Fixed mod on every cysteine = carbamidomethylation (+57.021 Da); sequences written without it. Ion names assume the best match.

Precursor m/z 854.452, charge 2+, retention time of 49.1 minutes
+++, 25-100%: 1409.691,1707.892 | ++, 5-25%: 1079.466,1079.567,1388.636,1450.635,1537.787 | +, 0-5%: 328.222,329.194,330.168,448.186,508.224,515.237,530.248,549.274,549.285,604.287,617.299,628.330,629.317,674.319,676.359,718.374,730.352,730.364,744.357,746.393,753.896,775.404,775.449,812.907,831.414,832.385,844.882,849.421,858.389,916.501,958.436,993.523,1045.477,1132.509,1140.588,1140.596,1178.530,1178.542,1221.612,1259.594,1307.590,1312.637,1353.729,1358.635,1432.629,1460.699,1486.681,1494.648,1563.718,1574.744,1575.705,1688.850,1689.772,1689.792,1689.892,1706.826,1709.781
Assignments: 329.194 [y(3)], 549.274 [y(5)], 775.449 [y(7)], 993.523 [y(9)], 1140.588 [y(10)], 1312.637 [y(12)], 1409.691 [y(13)], 1537.787 [y(14)], 730.364 [b(14)-NH3^2], 1707.892 [p]
Candidate sequences:
  GIKPGDFSMILGYPGR	99%
Share of listed intensity explained: 53%
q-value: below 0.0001
Precursor neutral mass: 1706.889 Da
Likely also present: GSLGGGFSSGGFSGGSFSR (2+), giving 958.436 [y(10)], 1045.477 [y(11)], 1132.509 [y(12)], 1450.635 [y(16)], 1563.718 [y(17)]

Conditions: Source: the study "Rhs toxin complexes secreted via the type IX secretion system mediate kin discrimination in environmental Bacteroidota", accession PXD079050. The sample was sourced from Chryseobacterium nematophagum. Overnight culture supernatants were filtered and proteins precipitated with TCA, then digested with trypsin by FASP. Peptides were run by nanoLC on a C18 Aurora column coupled to a timsTOF HT in DDA-PASEF mode. The sample: material: culture supernatant (secreted proteins); genotype: wild type; time: overnight culture; extract: TCA precipitation. The protease used was trypsin. Mass spectrometer: timsTOF HT.